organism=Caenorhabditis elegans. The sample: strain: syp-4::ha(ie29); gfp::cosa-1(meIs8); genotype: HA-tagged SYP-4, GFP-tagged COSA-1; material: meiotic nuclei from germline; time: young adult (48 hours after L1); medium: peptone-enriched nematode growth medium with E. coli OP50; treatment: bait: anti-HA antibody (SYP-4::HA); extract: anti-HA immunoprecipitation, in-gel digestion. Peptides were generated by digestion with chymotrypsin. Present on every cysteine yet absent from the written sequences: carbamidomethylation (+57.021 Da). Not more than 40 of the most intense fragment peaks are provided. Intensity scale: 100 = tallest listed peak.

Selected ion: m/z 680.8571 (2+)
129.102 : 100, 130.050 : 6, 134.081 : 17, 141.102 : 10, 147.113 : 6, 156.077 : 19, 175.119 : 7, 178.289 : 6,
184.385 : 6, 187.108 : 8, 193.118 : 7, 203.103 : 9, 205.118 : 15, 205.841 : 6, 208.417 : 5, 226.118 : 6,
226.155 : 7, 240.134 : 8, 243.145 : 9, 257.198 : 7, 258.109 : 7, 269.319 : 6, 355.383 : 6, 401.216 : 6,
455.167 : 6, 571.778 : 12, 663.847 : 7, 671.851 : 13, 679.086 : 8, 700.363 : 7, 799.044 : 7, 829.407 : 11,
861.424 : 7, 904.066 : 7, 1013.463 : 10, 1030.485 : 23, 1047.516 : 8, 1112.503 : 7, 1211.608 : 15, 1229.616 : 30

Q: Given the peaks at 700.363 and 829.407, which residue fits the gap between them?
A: For a gap of 129.044, the match is glutamate (E), with residue mass 129.043.

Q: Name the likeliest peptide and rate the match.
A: KGGKEAEESNKAL
Estimated probability: 0.99
Not ruled out: none in contention

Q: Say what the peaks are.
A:
b3-NH3 226.12
b3 243.15
int SNKA 401.22
precursor-H2O^2 671.85
b7 700.36
b8 829.41
b10-NH3 1013.46
b10 1030.49
b12-H2O 1211.61
b12 1229.62

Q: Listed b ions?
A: b3, b7, b8, b10 and b12.

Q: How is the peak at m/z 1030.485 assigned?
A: The ion observed at m/z 1030.485 is b10. It represents the first 10 residues (KGGKEAEESN), charge 1+.